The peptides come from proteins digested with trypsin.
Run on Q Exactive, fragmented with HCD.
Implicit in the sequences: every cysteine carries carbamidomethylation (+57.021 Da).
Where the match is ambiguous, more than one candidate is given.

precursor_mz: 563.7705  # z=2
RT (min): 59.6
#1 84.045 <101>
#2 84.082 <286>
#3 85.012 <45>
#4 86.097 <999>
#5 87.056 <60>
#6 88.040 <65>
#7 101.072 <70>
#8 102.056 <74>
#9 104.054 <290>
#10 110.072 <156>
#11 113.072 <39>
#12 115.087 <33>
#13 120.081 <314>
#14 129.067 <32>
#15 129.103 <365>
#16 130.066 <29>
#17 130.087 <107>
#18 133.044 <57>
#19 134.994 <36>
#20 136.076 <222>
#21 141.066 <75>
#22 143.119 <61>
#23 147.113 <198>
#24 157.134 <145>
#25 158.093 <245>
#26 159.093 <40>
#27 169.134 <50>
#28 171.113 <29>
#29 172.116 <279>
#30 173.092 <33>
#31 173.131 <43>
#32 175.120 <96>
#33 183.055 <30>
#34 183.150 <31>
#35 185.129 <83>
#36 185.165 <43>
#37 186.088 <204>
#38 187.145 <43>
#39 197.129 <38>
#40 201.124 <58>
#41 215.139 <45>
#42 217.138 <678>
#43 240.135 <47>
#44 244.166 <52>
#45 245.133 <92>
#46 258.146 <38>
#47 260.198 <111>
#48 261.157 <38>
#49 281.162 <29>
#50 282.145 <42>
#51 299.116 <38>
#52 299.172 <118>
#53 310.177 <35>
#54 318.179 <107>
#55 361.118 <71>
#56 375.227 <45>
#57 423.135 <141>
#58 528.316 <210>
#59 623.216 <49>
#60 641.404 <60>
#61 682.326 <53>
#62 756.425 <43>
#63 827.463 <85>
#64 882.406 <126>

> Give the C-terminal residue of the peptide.
K = lysine.

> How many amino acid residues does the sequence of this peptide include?
9 residues long.

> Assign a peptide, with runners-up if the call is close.
MIAECFDIK 99%

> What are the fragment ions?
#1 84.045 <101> immonium E-H2O
#2 84.082 <286> immonium K-NH3
#3 85.012 <45> unassigned
#4 86.097 <999> immonium L/I
#5 87.056 <60> unassigned
#6 88.040 <65> immonium D
#7 101.072 <70> unassigned
#8 102.056 <74> immonium E
#9 104.054 <290> immonium M
#10 110.072 <156> unassigned
#11 113.072 <39> unassigned
#12 115.087 <33> unassigned
#13 120.081 <314> immonium F
#14 129.067 <32> unassigned
#15 129.103 <365> y1-H2O
#16 130.066 <29> unassigned
#17 130.087 <107> y1-NH3
#18 133.044 <57> immonium C(cam)
#19 134.994 <36> unassigned
#20 136.076 <222> unassigned
#21 141.066 <75> unassigned
#22 143.119 <61> unassigned
#23 147.113 <198> y1
#24 157.134 <145> unassigned
#25 158.093 <245> unassigned
#26 159.093 <40> unassigned
#27 169.134 <50> unassigned
#28 171.113 <29> unassigned
#29 172.116 <279> unassigned
#30 173.092 <33> unassigned
#31 173.131 <43> unassigned
#32 175.120 <96> unassigned
#33 183.055 <30> unassigned
#34 183.150 <31> unassigned
#35 185.129 <83> unassigned
#36 185.165 <43> unassigned
#37 186.088 <204> unassigned
#38 187.145 <43> unassigned
#39 197.129 <38> unassigned
#40 201.124 <58> unassigned
#41 215.139 <45> unassigned
#42 217.138 <678> a2
#43 240.135 <47> unassigned
#44 244.166 <52> unassigned
#45 245.133 <92> b2
#46 258.146 <38> unassigned
#47 260.198 <111> y2
#48 261.157 <38> unassigned
#49 281.162 <29> unassigned
#50 282.145 <42> unassigned
#51 299.116 <38> unassigned
#52 299.172 <118> unassigned
#53 310.177 <35> unassigned
#54 318.179 <107> unassigned
#55 361.118 <71> internal AEC
#56 375.227 <45> y3
#57 423.135 <141> internal CFD
#58 528.316 <210> unassigned
#59 623.216 <49> unassigned
#60 641.404 <60> unassigned
#61 682.326 <53> y5
#62 756.425 <43> unassigned
#63 827.463 <85> unassigned
#64 882.406 <126> y7
Likely also present: NALADLPLGGGK, 2+, precursor 563.32. Ions: b2 186.088 | y3 261.157 | b3 299.172 | y4 318.179 | y6 528.316 | y7 641.404 | y8 756.425 | y9 827.463